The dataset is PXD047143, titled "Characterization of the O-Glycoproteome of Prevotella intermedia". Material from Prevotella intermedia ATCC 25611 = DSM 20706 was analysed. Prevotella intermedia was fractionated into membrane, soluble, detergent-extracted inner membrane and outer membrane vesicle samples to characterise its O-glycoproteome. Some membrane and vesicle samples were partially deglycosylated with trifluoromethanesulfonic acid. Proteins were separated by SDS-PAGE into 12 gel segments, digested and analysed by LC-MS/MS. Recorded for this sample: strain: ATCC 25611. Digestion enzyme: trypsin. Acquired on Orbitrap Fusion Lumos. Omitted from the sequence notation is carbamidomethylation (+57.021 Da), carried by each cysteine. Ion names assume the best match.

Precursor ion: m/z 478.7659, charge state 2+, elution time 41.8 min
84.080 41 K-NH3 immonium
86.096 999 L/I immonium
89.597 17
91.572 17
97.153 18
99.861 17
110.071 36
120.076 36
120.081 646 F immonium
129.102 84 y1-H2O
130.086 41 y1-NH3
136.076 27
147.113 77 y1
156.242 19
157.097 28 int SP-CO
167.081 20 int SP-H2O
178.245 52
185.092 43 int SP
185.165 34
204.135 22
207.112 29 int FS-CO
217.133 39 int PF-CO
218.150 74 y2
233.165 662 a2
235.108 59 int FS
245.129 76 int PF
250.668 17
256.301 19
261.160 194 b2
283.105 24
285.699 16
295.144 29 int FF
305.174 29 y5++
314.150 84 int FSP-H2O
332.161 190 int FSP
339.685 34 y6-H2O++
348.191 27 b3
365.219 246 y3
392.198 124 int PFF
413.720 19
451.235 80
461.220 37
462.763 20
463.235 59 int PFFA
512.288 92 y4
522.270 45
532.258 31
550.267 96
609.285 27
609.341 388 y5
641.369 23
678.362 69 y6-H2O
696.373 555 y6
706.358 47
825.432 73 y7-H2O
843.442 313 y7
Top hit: IFSPFFAK
Assignment confidence: near certain, 99%
Modifications: none
Calculated mass: 955.5167 Da
Precursor mass error: +0.5 ppm
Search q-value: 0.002
Precursor neutral mass: 955.517 Da
Termini: one end was not made by the enzyme